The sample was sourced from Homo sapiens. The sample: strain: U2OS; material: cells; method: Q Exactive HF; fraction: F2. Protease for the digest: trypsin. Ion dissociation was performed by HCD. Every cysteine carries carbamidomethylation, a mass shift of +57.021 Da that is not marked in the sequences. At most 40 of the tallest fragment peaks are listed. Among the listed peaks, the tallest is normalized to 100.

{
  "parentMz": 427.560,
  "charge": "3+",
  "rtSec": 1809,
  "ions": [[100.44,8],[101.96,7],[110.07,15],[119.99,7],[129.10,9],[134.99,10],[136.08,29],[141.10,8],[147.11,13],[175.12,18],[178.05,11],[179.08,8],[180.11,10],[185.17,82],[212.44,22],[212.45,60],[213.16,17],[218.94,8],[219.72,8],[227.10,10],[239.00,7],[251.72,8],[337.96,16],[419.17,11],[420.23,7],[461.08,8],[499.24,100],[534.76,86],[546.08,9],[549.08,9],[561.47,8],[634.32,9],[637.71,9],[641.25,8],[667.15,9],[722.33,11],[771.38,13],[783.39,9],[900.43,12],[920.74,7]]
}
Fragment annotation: 147.11: y(1) +K | 420.23: y(3) +IC | 634.32: y(5) +VD | 771.38: y(6) +H | 900.43: y(7) +E | 499.24: y(8)++ +P | 534.76: y(9)++ +A | 213.16: b(2) +VI | 129.10: y(1)-H2O | 185.17: a(2) | 227.10: int(PE) | 110.07: Imm-H
Assignment: VIAPEHVDICK
Probability correct: 99%
PTMs: only the fixed ones
Cleavages seen: 7 of 10
Protein: PR domain zinc finger protein 12 (PRDM12, Q9H4Q4)
Location: 121-131
Organism: Homo sapiens
Order not shown by the fragments: V1-I2, V7-D8, I9-C10